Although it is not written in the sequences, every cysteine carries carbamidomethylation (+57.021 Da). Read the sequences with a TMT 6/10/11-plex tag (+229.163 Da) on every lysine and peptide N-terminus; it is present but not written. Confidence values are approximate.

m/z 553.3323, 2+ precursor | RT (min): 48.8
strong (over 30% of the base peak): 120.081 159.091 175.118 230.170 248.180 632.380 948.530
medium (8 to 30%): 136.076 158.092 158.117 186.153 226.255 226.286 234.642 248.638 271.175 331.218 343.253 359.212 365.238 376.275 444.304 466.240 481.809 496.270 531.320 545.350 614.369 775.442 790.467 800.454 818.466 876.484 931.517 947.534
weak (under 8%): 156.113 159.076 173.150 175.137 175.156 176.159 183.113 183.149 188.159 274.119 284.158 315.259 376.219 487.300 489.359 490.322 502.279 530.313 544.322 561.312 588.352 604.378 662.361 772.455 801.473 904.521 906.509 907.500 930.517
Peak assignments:
158.09	y1-NH3
159.09	immonium W
175.12	y1
230.17	intact tag
271.18	y2-NH3
331.22	b1
444.30	b2
544.32	prec-H2O²⁺
545.35	b3
561.31	y4
614.37	b4-H2O
632.38	b4
662.36	y5
775.44	y6
790.47	a5
800.45	b5-H2O
818.47	b5
Suggested sequence: TLTSWLR
Confidence in the match: 0.99
Mods: only the fixed ones
Calculated monoisotopic mass: 1104.6494 Da
Share of listed intensity explained: 46%
Cleavages seen: 6 of 6
Protein: Dehydrodolichyl diphosphate synthase complex subunit NUS1 (NUS1, Q96E22)
Position in protein: 21-27
Species: Homo sapiens
Observed mass: 1104.650 Da
Residues the ladder does not order: none

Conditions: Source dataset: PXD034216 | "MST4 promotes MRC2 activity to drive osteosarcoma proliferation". Material from Homo sapiens was analysed. Experimental condition: strain: SaOS-2; material: osteosarcoma cells; tmt mix: MST4 overexpression and empty vector control, three replicates each. Digested with trypsin. Instrument: Orbitrap Fusion (fragmentation by HCD).